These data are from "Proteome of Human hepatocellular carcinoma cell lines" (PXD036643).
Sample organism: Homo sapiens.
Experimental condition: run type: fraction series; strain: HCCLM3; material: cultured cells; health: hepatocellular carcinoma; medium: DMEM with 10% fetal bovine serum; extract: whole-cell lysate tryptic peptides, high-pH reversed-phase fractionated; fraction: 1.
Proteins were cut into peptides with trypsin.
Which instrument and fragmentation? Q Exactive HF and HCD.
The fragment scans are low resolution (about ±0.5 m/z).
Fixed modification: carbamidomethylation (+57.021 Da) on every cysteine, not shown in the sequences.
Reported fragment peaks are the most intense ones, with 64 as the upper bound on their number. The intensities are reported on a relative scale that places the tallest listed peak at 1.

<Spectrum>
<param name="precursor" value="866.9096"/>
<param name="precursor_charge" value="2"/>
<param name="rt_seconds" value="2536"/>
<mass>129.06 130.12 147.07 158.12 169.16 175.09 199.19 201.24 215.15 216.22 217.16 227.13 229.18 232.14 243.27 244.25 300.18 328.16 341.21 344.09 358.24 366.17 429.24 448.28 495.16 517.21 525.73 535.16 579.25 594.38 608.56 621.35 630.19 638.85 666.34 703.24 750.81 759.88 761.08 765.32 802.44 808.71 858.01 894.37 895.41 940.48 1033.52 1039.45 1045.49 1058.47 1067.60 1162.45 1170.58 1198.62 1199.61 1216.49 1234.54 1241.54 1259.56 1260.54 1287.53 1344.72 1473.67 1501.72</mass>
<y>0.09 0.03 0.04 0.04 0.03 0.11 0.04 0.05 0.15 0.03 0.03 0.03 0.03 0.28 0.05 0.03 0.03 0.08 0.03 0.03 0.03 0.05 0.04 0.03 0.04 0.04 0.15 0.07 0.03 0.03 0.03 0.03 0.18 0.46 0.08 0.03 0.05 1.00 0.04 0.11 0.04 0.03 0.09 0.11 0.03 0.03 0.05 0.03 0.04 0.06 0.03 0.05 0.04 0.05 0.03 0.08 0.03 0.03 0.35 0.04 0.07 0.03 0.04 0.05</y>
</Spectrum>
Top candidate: VDLEPEREVMSSEGR
How sure: 0.99
PTMs: none
Chemical formula: C70H117N21O28S
Theoretical neutral mass: 1731.8098 Da
From protein: Ras-related protein Rap-2c (RAP2C, Q9Y3L5)
Position in protein: 118-132
Protein's organism: Homo sapiens
Fragment annotation:
175.09  y1+
232.14  y2+
448.28  y4+
535.16  y5+
666.34  y6+
765.32  y7+
894.37  y8+
525.73  y9++
638.85  y11++
759.88  y13++
328.16  b3+
1067.60  b9+
1198.62  b10+
158.12  y1-NH3+
344.09  y3-NH3+
517.21  y5-H2O+
1033.52  y9-NH3+
1162.45  y10-NH3+
1259.56  y11-NH3+
300.18  a3+
429.24  a4+
940.48  a8+
1170.58  a10+
1344.72  a12+
1473.67  a13+
215.15  b2+ or y2-NH3+
630.19  y11-H2O++ or y11-NH3++
858.01  p-H2O++
895.41  y8+ M+1
1199.61  b10+ M+1
1260.54  y11-NH3+ M+1